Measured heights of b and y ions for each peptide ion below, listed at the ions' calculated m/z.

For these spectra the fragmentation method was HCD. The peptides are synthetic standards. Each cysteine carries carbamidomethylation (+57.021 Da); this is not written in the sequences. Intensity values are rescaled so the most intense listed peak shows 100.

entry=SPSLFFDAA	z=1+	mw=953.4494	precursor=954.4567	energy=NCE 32
Ion m/z  INTENSITY  assignment
161.092  9.1  y2
185.092  75.3  b2
272.124  100.0  b3
276.119  5.2  y3
385.208  70.1  b4
423.187  6.5  y4
532.277  58.4  b5
570.256  6.5  y5
679.345  9.1  b6
794.372  20.8  b7
865.409  3.9  b8

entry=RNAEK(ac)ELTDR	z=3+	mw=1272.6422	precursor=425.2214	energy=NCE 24
Ion m/z  INTENSITY  assignment
175.119  18.0  y1
196.100  2.0  y3++
252.642  9.0  y4++
271.151  5.0  b2
290.146  14.0  y2
321.172  29.0  b5++
342.188  23.0  b3
385.693  10.0  b6++
391.194  98.0  y3
402.217  13.0  y6++
442.235  1.0  b7++
471.231  50.0  b4
492.759  3.0  b8++
504.278  100.0  y4
633.320  79.0  y5
641.337  41.0  b5
770.379  48.0  b6
803.426  9.0  y6
883.463  5.0  b7

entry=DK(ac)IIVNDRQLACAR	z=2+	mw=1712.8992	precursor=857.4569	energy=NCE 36
Ion m/z  INTENSITY  assignment
175.119  27.0  y1
286.140  100.0  b2
399.224  65.0  b3
406.187  8.0  y3
437.737  93.0  y7++
477.224  10.0  y4
512.308  8.0  b4
590.308  4.0  y5
601.807  4.0  y10++
658.349  5.0  y11++
714.891  4.0  y12++
718.366  18.0  y6
799.943  94.0  y13++
840.446  3.0  b7
874.468  5.0  y7
1237.690  4.0  b10
1539.795  4.0  b13

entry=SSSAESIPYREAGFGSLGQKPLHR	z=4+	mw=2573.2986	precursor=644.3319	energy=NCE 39
Ion m/z  INTENSITY  assignment
175.071  21.0  b2
175.119  44.0  y1
261.661  3.0  y4++
262.103  2.0  b3
312.178  8.0  y2
325.708  4.0  y5++
418.248  7.0  y7++
425.262  6.0  y3
462.183  1.0  b5
474.791  5.0  y8++
518.307  2.0  y9++
522.315  100.0  y4
546.817  5.0  y10++
620.352  1.0  y11++
638.343  18.0  y17+++
648.862  1.0  y12++
650.410  20.0  y5
676.038  3.0  y18+++
684.381  1.0  y13++
705.048  3.0  y19+++
748.062  3.0  y20+++
748.902  1.0  y14++
771.741  1.0  y21+++
778.468  9.0  y6
835.490  41.0  y7
908.484  3.0  y16++
957.011  49.0  y17++
1013.553  3.0  y18++
1035.606  4.0  y9
1057.069  9.0  y19++
1078.516  4.0  b10
1092.627  6.0  y10
1121.590  4.0  y20++
1207.559  1.0  b11
1296.717  2.0  y12
1367.754  1.0  y13

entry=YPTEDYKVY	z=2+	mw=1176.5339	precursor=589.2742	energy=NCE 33
Ion m/z  INTENSITY  assignment
182.081  38.0  y1
261.123  27.0  b2
281.150  29.0  y2
362.171  7.0  b3
408.692  5.0  y6++
409.245  22.0  y3
449.203  4.0  b7++
459.216  1.0  y7++
491.214  4.0  b4
498.737  16.0  b8++
507.743  100.0  y8++
572.308  19.0  y4
606.241  48.0  b5
687.335  15.0  y5
769.304  14.0  b6
816.377  25.0  y6
897.399  21.0  b7
917.425  40.0  y7
996.467  6.0  b8
1014.478  16.0  y8

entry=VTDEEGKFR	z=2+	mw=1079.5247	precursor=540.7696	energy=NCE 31
Ion m/z  INTENSITY  assignment
175.119  9.0  y1
201.123  26.0  b2
316.150  6.0  b3
318.677  2.0  y5++
322.187  9.0  y2
383.198  8.0  y6++
440.712  34.0  y7++
445.193  4.0  b4
491.235  100.0  y8++
507.304  31.0  y4
574.235  2.0  b5
631.257  1.0  b6
636.346  25.0  y5
759.352  1.0  b7
765.389  26.0  y6
880.416  78.0  y7
906.420  2.0  b8
981.464  33.0  y8

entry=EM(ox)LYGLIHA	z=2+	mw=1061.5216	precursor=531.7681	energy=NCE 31
Ion m/z  INTENSITY  assignment
227.114  100.0  y2
277.085  28.0  b2
337.187  2.0  y6++
340.198  23.0  y3
390.169  8.0  b3
393.729  1.0  y7++
453.282  7.0  y4
467.247  2.0  y8++
510.303  73.0  y5
673.367  63.0  y6
723.338  2.0  b6
786.451  45.0  y7

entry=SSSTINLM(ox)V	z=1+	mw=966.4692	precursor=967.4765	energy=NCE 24
Ion m/z  INTENSITY  assignment
265.122  31.0  y2
363.151  7.0  b4
378.206  33.0  y3
476.235  15.0  b5
492.249  100.0  y4
590.278  34.0  b6
605.333  23.0  y5
703.362  100.0  b7
706.380  12.0  y6
793.412  12.0  y7
850.398  47.0  b8

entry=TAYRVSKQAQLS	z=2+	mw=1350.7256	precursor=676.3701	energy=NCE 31
Ion m/z  INTENSITY  assignment
106.050  8.0  y1
173.092  50.0  b2
219.134  15.0  y2
347.193  21.0  y3
467.759  26.0  b8++
492.257  54.0  b4
503.277  37.0  b9++
567.307  78.0  b10++
590.328  17.0  y10++
591.325  43.0  b5
623.849  100.0  b11++
678.357  70.0  b6
806.452  48.0  b7
934.510  56.0  b8
1005.548  48.0  b9

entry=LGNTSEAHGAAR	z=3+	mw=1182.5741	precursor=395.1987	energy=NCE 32
Ion m/z  INTENSITY  assignment
171.113  24.0  b2
175.119  22.0  y1
246.156  7.0  y2
256.140  39.0  y5++
285.156  4.0  b3
291.659  29.0  y6++
317.193  9.0  y3
356.180  10.0  y7++
374.215  100.0  y4
399.696  35.0  y8++
450.220  33.0  y9++
505.239  2.0  b11++
507.242  8.0  y10++
511.274  87.0  y5
535.752  24.0  y11++
582.311  76.0  y6
711.353  49.0  y7
798.385  61.0  y8
899.433  19.0  y9

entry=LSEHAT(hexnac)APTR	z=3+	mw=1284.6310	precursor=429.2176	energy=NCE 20
Ion m/z  INTENSITY  assignment
175.119  16.0  y1
187.113  6.0  y3++
201.123  22.0  b2
276.167  4.0  y2
373.219  100.0  y3
444.257  50.0  y4
467.225  69.0  b4
538.262  90.0  b5
543.265  13.0  y8++
586.781  30.0  y9++

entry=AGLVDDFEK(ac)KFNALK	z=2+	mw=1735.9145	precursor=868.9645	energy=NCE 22
Ion m/z  INTENSITY  assignment
147.113  58.0  y1
242.150  81.0  b3
260.197  45.0  y2
331.234  39.0  y3
341.218  43.0  b4
445.277  33.0  y4
456.245  32.0  b5
571.272  51.0  b6
583.832  7.0  y9++
592.345  49.0  y5
641.346  50.0  y10++
698.859  69.0  y11++
703.851  25.0  b12++
718.341  19.0  b7
720.440  57.0  y6
739.370  100.0  b13++
748.393  85.0  y12++
795.912  68.0  b14++
804.935  60.0  y13++
833.446  29.0  y14++
847.383  37.0  b8
890.546  61.0  y7
1017.489  43.0  b9
1019.588  46.0  y8
1145.584  18.0  b10
1166.657  62.0  y9
1281.684  53.0  y10
1292.652  24.0  b11
1396.711  94.0  y11
1406.695  15.0  b12
1477.732  33.0  b13
1495.779  9.0  y12
1590.816  30.0  b14

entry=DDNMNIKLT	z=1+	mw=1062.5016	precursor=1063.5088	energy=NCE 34
Ion m/z  INTENSITY  assignment
231.061  16.0  b2
233.150  4.0  y2
345.104  100.0  b3
361.245  41.0  y3
474.329  7.0  y4
476.145  43.0  b4
588.372  4.0  y5
590.188  49.0  b5
703.272  39.0  b6
833.455  2.0  y7
944.451  24.0  b8

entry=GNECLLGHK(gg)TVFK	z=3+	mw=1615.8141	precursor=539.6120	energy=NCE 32
Ion m/z  INTENSITY  assignment
147.113  44.0  y1
172.072  55.0  b2
294.181  53.0  y2
301.114  50.0  b3
368.721  2.0  y5++
393.250  13.0  y3
437.251  53.0  y6++
465.761  96.0  y7++
494.297  26.0  y4
522.303  100.0  y8++
574.229  2.0  b5
578.846  87.0  y9++
658.861  74.0  y10++
723.382  51.0  y11++
736.435  38.0  y5
780.404  3.0  y12++
873.494  15.0  y6
930.516  56.0  y7
1043.600  23.0  y8
1156.684  5.0  y9